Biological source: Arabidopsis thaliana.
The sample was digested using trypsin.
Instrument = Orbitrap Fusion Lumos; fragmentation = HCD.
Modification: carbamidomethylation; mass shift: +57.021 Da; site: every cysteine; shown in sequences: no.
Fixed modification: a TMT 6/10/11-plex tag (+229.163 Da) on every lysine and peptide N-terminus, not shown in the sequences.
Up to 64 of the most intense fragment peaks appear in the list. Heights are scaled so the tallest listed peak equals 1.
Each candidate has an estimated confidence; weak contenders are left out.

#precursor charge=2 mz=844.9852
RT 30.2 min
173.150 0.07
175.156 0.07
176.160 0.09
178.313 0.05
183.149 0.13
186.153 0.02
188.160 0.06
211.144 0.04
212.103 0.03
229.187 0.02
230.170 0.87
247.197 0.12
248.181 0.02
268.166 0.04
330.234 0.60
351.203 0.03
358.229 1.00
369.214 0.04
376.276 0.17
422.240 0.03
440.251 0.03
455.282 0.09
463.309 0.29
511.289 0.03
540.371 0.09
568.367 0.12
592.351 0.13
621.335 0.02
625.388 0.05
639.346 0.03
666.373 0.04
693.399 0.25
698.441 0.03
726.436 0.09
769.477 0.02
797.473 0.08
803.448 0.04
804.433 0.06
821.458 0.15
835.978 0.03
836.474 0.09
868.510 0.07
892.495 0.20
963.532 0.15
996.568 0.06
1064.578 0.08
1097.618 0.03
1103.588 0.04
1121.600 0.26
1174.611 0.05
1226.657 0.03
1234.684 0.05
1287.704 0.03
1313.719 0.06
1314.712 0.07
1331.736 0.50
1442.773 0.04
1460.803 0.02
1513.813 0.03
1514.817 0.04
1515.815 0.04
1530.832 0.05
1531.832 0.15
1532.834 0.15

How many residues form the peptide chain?
It contains 12 residues.

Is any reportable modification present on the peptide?
No reportable modification.

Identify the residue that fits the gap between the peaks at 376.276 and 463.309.
The observed gap, 87.033, agrees with the residue mass of serine (S), 87.032.

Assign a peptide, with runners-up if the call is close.
* QPIGTAAQTESK 0.99

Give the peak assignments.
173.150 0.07 unknown
175.156 0.07 unknown
176.160 0.09 unknown
178.313 0.05 unknown
183.149 0.13 internal-PI-28
186.153 0.02 unknown
188.160 0.06 unknown
211.144 0.04 internal-PI
212.103 0.03 unknown
229.187 0.02 unknown
230.170 0.87 cleaved tag
247.197 0.12 unknown
248.181 0.02 unknown
268.166 0.04 internal-PIG
330.234 0.60 a1
351.203 0.03 unknown
358.229 1.00 b1
369.214 0.04 internal-PIGT
376.276 0.17 y1
422.240 0.03 unknown
440.251 0.03 internal-PIGTA
455.282 0.09 b2
463.309 0.29 y2
511.289 0.03 internal-PIGTAA
540.371 0.09 a3
568.367 0.12 b3
592.351 0.13 y3
621.335 0.02 unknown
625.388 0.05 b4
639.346 0.03 unknown
666.373 0.04 y11^2
693.399 0.25 y4
698.441 0.03 a5
726.436 0.09 b5
769.477 0.02 a6
797.473 0.08 b6
803.448 0.04 y5-18
804.433 0.06 y5-17
821.458 0.15 y5
835.978 0.03 p-18^2
836.474 0.09 p-17^2
868.510 0.07 b7
892.495 0.20 y6
963.532 0.15 y7
996.568 0.06 b8
1064.578 0.08 y8
1097.618 0.03 b9
1103.588 0.04 y9-18
1121.600 0.26 y9
1174.611 0.05 unknown
1226.657 0.03 b10
1234.684 0.05 y10
1287.704 0.03 unknown
1313.719 0.06 y11-18
1314.712 0.07 y11-17
1331.736 0.50 y11
1442.773 0.04 unknown
1460.803 0.02 unknown
1513.813 0.03 unknown
1514.817 0.04 unknown
1515.815 0.04 unknown
1530.832 0.05 unknown
1531.832 0.15 unknown
1532.834 0.15 unknown

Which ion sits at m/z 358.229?
Assignment for m/z 358.229: b1, i.e. the first residue (Q), charge 1+.

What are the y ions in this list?
y1, y2, y3, y4, y5, y6, y7, y8, y9, y10 and y11.

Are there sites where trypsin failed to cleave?
None present.